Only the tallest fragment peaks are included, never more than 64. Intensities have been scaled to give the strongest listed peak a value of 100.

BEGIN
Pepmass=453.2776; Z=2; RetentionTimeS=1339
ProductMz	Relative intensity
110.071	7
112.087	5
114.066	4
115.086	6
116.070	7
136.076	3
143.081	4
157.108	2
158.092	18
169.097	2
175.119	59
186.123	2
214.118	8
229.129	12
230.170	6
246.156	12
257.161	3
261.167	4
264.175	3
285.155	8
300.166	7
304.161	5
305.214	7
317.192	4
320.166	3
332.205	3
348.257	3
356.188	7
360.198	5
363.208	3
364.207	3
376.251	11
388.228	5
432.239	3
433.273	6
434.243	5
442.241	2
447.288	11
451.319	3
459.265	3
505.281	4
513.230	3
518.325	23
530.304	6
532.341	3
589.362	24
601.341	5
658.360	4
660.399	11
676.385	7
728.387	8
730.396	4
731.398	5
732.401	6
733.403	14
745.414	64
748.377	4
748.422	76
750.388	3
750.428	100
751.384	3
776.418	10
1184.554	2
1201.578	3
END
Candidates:
1) (tmtpro)-AAAAAAR - 0.99
Formula: C32[13C]7H69N11[15N]2O11
Theoretical neutral mass: 904.5415 Da
Precursor mass error: -0.9 ppm
Intensity explained: 36%
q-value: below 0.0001
Neutral mass: 904.541 Da
Fragment ions:
y1: 175.12
y2: 246.16
y3: 317.19
y4: 388.23
y5: 459.27
y6: 530.30
b1: 376.25
b2: 447.29
b3: 518.33
b4: 589.36
b5: 660.40
y1-H2O: 157.11
y1-NH3: 158.09
y2-NH3: 229.13
y3-NH3: 300.17
y5-NH3: 442.24
a1: 348.26
AAA internal: 214.12
AAAA internal: 285.16
immonium R-NH3: 112.09
cleaved tag: 305.21

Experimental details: The specimen is from Mus musculus. Recorded for this sample: material: chondrocytes; extract: total protein (unenriched); fraction: 09. Digestion protease: trypsin. The spectra were recorded on Orbitrap Fusion Lumos.